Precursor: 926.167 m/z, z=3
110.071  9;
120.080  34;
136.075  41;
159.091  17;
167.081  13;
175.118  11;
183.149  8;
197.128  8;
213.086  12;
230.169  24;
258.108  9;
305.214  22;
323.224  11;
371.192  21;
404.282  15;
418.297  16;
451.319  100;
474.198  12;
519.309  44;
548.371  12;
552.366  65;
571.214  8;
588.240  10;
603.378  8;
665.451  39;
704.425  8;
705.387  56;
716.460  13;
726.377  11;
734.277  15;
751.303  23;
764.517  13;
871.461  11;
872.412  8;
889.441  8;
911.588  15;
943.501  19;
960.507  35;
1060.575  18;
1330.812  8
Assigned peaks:
y1 +K[TMTpro] 451.319
y2 +T 552.366
y3 +L 665.451
y4 +V 764.517
y5 +F 911.588
b3 +LEQ 371.192
b6 +LNQ 726.377
b7 +Y 889.441
b7-17 872.412
internal PD 213.086
internal EQ 258.108
internal PDFN 474.198
internal PDFNN 588.240
internal PDFNNY 751.303
F immonium 120.080
Y immonium 136.075
cleaved tag 305.214
Potential peptides: {"LEQLNQYPDFNNYLIFVLTK[TMTpro]": "90%"}
Modified residues: a TMTpro tag on K20 | Chemical formula: C125[13C]7H199N27[15N]2O36 | Calculated monoisotopic mass: 2775.4808 Da | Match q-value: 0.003 | From protein: Transportin-1 (Tnpo1, Q8BFY9) | Location: 45-64 | Taxon: Mus musculus

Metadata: The biological material was derived from Mus musculus. Sample details: material: chondrocytes; extract: total protein (unenriched); fraction: 02. Digestion protease: trypsin. MS instrument: Orbitrap Fusion Lumos.